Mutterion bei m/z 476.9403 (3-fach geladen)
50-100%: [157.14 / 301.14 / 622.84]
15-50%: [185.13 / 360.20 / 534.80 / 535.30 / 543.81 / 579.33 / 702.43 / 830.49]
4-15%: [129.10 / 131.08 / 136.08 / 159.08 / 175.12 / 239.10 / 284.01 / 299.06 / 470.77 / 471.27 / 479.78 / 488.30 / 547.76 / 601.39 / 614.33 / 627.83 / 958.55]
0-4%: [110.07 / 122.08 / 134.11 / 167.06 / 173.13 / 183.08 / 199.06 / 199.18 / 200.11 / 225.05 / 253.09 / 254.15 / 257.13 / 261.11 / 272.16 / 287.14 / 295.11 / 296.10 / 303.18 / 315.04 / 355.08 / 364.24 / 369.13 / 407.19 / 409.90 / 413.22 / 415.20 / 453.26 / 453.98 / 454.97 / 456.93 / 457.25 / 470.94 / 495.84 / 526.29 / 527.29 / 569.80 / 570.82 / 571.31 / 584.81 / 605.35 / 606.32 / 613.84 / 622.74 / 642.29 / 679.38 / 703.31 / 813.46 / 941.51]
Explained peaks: 601.39 y5; 702.43 y6 +T; 830.49 y7 +Q; 958.55 y8 +Q; 479.78 y8++; 543.81 y9++ +Q; 579.33 y10++ +A; 622.84 y11++ +S; 679.38 y12++ +L; 453.26 y12+++; 185.13 b2 +AL; 272.16 b3 +S; 941.51 b9; 535.30 b10++ +K; 813.46 y7-NH3; 470.77 y8-H2O++; 534.80 y9-H2O++; 570.82 y10-NH3++; 613.84 y11-H2O++; 614.33 y11-NH3++; 254.15 b3-H2O; 526.29 b10-H2O++; 157.14 a2; 470.94 precursor-H2O+++; 471.27 precursor-NH3+++; 415.20 SAQQ internal
Likeliest peptide: ALSAQQQTLKQ[+0.9840]IV
Confidence: 90%
Calculated mass: 1427.7984 Da | Matched intensity: 58% | Taxon: Homo sapiens | Observed mass: 1427.799 Da | Order not shown by the fragments: Q11-V13

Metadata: In terms of species, the sample is from Homo sapiens. MS2 fragmentation method: HCD.